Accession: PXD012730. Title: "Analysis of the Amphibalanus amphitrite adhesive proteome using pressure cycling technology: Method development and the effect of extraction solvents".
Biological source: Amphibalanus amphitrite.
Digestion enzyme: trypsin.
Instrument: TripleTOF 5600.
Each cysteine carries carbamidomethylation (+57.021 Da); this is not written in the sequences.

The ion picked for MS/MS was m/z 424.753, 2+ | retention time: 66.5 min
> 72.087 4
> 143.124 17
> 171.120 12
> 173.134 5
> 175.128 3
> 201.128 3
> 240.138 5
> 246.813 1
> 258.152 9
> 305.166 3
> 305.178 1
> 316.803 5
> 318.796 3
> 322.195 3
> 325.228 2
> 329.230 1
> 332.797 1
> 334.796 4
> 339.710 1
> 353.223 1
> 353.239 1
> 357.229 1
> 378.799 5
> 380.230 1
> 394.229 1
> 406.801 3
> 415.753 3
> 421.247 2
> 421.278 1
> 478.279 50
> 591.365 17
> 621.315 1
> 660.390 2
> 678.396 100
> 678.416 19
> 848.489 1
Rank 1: AVSLGVFR (confidence 0.99)
Modified residues: none
Formula: C39H65N11O10
Monoisotopic mass: 847.4916 Da
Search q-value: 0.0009
Order taken from the database: A1-V2
Identified fragments:
y1	175.128
y2	322.195
y3	421.247
y4	478.279
y5	591.365
y6	678.396
y6++	339.710
b2	171.120
b3	258.152
y2-NH3	305.166
y6-H2O	660.390
y7-H2O++	380.230
b3-H2O	240.138
b4-H2O	353.223
a2	143.124
prec-H2O++	415.753
internal SL-CO	173.134
internal SL	201.128